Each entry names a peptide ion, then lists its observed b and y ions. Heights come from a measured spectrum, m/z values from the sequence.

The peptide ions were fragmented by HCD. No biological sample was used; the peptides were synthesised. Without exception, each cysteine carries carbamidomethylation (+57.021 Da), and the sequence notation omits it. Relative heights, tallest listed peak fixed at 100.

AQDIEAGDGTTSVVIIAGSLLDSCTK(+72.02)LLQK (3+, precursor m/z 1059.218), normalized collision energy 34
147.113	9	y1
200.103	15	b2
275.171	12	y2
315.130	28	b3
388.255	18	y3
428.214	10	b4
501.340	20	y4
557.257	9	b5
628.294	7	b6
685.315	3	b7
701.456	12	y5
800.342	9	b8
802.503	8	y6
958.411	4	b10
1059.459	100	b11
1245.559	11	b13
1344.628	15	b14
1457.712	6	b15
1534.815	6	y13
1570.796	3	b16

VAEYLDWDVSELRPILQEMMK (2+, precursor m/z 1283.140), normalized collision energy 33
147.113	34	y1
171.113	85	b2
278.153	32	y2
300.155	100	b3
409.194	16	y3
463.219	28	b4
538.236	15	y4
576.303	11	b5
691.330	15	b6
937.979	15	y15^2+
989.516	21	y8
992.436	11	b8
1145.617	13	y9
1258.701	24	y10
1474.776	32	y12
1573.844	11	y13

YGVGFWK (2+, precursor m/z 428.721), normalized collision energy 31
147.113	18	y1
221.092	54	b2
269.145	1	y4^2+
318.679	2	y5^2+
320.160	2	b3
333.192	60	y2
377.182	2	b4
480.261	10	y3
524.250	2	b5
537.282	60	y4
636.350	32	y5
693.372	100	y6
710.330	1	b6